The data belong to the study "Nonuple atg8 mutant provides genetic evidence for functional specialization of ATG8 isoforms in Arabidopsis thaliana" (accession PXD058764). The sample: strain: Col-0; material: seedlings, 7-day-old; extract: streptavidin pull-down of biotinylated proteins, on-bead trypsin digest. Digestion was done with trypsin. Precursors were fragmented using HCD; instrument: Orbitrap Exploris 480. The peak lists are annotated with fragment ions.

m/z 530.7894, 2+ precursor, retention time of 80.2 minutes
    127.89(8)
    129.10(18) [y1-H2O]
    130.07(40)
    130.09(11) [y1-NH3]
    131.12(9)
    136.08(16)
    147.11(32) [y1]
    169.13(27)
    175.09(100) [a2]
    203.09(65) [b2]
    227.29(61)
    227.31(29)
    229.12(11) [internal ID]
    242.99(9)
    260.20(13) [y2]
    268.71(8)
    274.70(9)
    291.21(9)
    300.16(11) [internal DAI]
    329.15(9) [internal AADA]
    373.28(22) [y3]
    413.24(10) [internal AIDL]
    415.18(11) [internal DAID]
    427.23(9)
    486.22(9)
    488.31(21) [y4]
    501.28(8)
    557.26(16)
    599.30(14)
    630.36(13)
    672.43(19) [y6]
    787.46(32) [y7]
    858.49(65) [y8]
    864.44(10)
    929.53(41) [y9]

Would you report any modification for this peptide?
No modifications to list.

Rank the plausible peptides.
- MAADAIDLLK, 99%

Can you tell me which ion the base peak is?
The peak at m/z 175.09 is a2: the first 2 residues (MA), charge 1+, minus CO.

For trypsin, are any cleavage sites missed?
Count: 0.